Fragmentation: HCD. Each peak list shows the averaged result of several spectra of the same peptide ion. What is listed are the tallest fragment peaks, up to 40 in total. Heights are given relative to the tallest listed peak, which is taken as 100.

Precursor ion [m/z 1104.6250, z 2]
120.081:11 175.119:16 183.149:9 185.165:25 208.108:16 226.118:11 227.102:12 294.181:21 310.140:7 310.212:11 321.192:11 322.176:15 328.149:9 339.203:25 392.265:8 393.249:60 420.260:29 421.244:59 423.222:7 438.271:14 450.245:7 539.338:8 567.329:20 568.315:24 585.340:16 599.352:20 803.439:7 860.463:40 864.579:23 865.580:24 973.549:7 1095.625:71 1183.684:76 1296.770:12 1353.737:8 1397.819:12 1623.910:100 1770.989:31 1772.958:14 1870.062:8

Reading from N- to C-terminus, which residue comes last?
Arginine, symbol R.

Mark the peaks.
120.08 imm(F) | 175.12 y1 | 208.11 b2-H2O | 226.12 b2 | 227.10 internal PE | 310.14 internal PET-H2O | 310.21 internal PLV | 321.19 b3-H2O | 328.15 internal PET | 339.20 b3 | 420.26 b4-H2O | 421.24 b4-NH3 | 438.27 b4 | 450.25 y3 | 567.33 b5-H2O | 568.32 b5-NH3 | 585.34 b5 | 860.46 y7 | 973.55 y8 | 1095.63 parent-H2O 2+ | 1183.68 y10 | 1296.77 y11 | 1397.82 y12 | 1623.91 y14 | 1770.99 y15 | 1870.06 y16

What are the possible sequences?
QPLVFPETLPLLPALEQFR [99%]

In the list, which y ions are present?
y1, y3, y7, y8, y10, y11, y12, y14, y15 and y16.

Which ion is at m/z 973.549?
The peak at m/z 973.549 is assigned to y8, which represents the last 8 residues (LPALEQFR), charge 1+.

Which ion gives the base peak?
m/z 1623.910 is identified as y14, representing the last 14 residues (PETLPLLPALEQFR), charge 1+.

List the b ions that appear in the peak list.
b2, b3, b4 and b5.